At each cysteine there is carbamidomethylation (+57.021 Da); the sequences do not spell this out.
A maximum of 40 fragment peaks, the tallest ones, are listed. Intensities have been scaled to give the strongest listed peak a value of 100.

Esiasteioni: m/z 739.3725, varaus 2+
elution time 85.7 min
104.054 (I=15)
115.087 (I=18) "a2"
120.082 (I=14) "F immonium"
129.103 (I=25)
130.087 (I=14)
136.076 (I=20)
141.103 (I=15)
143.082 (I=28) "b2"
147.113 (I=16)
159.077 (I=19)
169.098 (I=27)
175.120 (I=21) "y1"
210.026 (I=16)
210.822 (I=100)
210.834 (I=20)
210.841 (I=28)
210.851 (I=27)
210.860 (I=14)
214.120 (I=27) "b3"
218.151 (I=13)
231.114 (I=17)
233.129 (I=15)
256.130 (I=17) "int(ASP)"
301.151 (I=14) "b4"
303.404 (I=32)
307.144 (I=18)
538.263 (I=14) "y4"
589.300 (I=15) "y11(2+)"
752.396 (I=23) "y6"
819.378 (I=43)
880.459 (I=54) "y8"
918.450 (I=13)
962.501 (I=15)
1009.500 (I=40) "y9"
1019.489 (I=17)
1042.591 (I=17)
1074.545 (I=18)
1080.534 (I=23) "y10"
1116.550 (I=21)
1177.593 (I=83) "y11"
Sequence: AAASPAEGATISEFR
Conf.: 99%
Lower-ranked matches: none
PTMs: none | Formula: C63H100N18O23 | Matched intensity: 40% | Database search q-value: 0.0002 | Protein: Small ribosomal subunit protein mS29 (mRpS29, Q9W253) | Residues: 29-43 | Taxon: Drosophila melanogaster | Precursor neutral mass: 1476.730 Da

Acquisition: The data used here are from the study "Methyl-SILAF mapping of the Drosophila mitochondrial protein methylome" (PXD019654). The sample under study is from Drosophila melanogaster. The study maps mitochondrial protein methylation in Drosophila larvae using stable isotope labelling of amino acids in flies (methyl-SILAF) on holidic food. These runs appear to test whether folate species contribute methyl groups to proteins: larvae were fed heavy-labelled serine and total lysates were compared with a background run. Proteolysis was carried out with trypsin. Peptides were fragmented with HCD.